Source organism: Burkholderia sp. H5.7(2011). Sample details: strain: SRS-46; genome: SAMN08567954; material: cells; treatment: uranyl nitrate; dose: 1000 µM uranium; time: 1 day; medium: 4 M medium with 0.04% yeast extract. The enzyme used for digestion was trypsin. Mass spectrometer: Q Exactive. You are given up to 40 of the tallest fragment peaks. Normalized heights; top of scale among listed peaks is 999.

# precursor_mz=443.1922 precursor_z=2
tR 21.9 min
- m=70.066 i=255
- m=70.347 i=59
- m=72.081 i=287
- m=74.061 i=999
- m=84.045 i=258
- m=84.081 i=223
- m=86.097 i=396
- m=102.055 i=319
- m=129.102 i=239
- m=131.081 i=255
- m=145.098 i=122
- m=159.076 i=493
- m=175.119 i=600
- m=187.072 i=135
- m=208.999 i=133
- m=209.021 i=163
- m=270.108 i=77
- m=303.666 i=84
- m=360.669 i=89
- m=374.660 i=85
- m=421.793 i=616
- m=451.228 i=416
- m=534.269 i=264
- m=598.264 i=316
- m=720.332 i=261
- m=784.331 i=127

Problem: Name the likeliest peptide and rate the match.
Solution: TGEM[+15.9949]FER
Est. probability: 99%

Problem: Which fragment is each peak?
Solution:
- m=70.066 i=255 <?>
- m=70.347 i=59 <?>
- m=72.081 i=287 <?>
- m=74.061 i=999 <a1>
- m=84.045 i=258 <imm E-H2O>
- m=84.081 i=223 <?>
- m=86.097 i=396 <?>
- m=102.055 i=319 <imm E>
- m=129.102 i=239 <?>
- m=131.081 i=255 <a2>
- m=145.098 i=122 <?>
- m=159.076 i=493 <b2>
- m=175.119 i=600 <y1>
- m=187.072 i=135 <internal GE>
- m=208.999 i=133 <?>
- m=209.021 i=163 <?>
- m=270.108 i=77 <b3-H2O>
- m=303.666 i=84 <?>
- m=360.669 i=89 <?>
- m=374.660 i=85 <?>
- m=421.793 i=616 <?>
- m=451.228 i=416 <y3>
- m=534.269 i=264 <y4-CH4SO>
- m=598.264 i=316 <y4>
- m=720.332 i=261 <y6-CH4SO>
- m=784.331 i=127 <y6>

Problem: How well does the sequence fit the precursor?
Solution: Referenced to the computed m/z of 443.1922, the error is 0.0 ppm.